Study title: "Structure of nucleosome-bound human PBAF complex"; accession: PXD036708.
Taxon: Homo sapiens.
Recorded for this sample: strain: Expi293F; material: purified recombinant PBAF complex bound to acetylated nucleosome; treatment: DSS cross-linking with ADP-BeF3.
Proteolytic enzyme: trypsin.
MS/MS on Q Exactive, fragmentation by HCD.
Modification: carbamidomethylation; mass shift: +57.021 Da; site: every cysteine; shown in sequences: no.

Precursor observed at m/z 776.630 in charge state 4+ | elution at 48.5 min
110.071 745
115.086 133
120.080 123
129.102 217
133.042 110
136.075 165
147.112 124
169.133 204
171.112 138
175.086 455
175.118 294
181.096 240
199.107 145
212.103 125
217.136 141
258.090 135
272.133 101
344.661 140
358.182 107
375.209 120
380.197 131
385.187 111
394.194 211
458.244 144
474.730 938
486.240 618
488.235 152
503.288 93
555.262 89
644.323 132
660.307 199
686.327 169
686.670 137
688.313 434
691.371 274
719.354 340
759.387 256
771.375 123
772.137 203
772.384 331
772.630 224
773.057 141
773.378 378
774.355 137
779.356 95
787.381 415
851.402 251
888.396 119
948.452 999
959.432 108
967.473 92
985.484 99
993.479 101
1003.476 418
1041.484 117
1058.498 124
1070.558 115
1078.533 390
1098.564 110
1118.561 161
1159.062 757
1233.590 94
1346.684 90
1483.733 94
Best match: RNSQW(ox)VPTLPNSSHHLDAVPCSTTINR, probable, 90%
Monoisotopic mass: 3102.5054 Da
Protein's organism: Homo sapiens
Measured neutral mass: 3102.491 Da
Residues whose order the peaks leave open: R1-S3, P7-T8, P10-S13, H14-L16, S22-T23, T24-N26
Fragment ions:
imm H	110.071
imm C(cam)	133.042
internal AV	171.112
y1	175.118
internal PT-18	181.096
internal PT	199.107
internal PN	212.103
internal PC	258.090
y2-17	272.133
b5(2+)	344.661
b3	358.182
b6-18(2+)	385.187
b6(2+)	394.194
a4	458.244
y8(2+)	474.730
b4	486.240
y4	503.288
b18(3+)	686.327
b5	688.313
y6	691.371
b19(3+)	719.354
a6	759.387
precursor-18(4+)	772.137
precursor-18(4+) iso1	772.384
precursor-18(4+) iso2	772.630
b6	787.381
y7	851.402
y8	948.452
b8-18	967.473
b8	985.484
b17(2+)	993.479
y18(2+)	1003.476
b19(2+)	1078.533
b9	1098.564
y10	1118.561
y21(2+)	1159.062
y11	1233.590
b13	1483.733